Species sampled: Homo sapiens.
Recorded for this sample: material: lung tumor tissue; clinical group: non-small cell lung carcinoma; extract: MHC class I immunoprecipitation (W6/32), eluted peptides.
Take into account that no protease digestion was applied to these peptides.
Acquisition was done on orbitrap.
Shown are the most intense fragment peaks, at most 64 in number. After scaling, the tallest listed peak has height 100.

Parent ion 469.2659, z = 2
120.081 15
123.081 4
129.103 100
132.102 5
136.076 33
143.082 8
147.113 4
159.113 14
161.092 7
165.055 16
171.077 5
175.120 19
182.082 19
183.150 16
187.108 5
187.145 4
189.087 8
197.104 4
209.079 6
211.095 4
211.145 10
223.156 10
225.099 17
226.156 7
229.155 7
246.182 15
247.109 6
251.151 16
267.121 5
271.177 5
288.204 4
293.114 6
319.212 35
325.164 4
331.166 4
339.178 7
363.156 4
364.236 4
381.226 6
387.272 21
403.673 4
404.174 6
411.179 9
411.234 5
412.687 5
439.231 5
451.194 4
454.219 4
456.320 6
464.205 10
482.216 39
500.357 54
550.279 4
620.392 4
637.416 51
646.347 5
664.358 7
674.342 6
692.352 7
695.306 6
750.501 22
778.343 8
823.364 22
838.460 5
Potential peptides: {"HSWAPLKV": 0.95}
Modifications: none; Elemental formula: C45H68N12O10; Theoretical neutral mass: 936.5181 Da; Error: -0.9 ppm; Matched intensity: 17%; Bond coverage: 4 of 7; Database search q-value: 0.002; Organism: Homo sapiens
Fragment assignments: 197.104: a2 | 225.099: b2 | 229.155: y2-NH3 | 246.182: y2 | 411.179: b3 | 454.219: a4 | 456.320: y4 | 464.205: b4-H2O | 482.216: b4 | 664.358: a6 | 674.342: b6-H2O | 692.352: b6